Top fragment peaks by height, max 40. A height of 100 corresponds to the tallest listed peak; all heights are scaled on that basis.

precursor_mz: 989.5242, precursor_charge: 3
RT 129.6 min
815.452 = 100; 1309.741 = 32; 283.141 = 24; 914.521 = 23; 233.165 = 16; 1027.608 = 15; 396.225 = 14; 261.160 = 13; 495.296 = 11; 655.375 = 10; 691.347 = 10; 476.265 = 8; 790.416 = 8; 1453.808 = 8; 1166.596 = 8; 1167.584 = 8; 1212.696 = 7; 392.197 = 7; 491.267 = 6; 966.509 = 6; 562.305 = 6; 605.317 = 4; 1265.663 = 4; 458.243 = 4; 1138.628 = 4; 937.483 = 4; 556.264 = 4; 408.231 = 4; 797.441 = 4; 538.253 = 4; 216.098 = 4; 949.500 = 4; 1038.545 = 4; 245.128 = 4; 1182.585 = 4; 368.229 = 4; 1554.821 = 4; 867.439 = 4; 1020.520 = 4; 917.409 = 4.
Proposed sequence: FLSQPFFVAEVFTGSPGQLVPLEDTIK, probability 99%
PTMs: none
Molecular formula: C141H212N30O40
Monoisotopic mass: 2965.5477 Da
Bonds covered: 13 of 26
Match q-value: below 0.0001
Observed mass: 2965.551 Da
Stretches of unproven order: F1-L2, S3-F7, A9-E10, G14-S15, G17-Q18, P21-L22, E23-K27
Marked peaks:
mz,ion
815.45,y7
1309.74,y12
283.14,int(PGQ)
914.52,y8
233.17,a2
1027.61,y9
396.23,int(PGQL)
261.16,b2
495.30,int(PGQLV)
655.38,y12^2
691.35,int(PFFVAE)
1453.81,y14
1166.60,b10
1212.70,y11
392.20,int(PFF)
491.27,int(PFFV)
966.51,b8
562.31,int(PFFVA)
605.32,y5
1265.66,b11
458.24,b4-H2O
1138.63,y10-NH3
556.26,int(PLEDT)
408.23,y7^2
797.44,y7-H2O
216.10,int(SQ)
949.50,b8-NH3
245.13,int(PF)
1554.82,y15
867.44,b7
1020.52,b9-NH3

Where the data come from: Protease used: trypsin. The mass spectrometer was Q Exactive.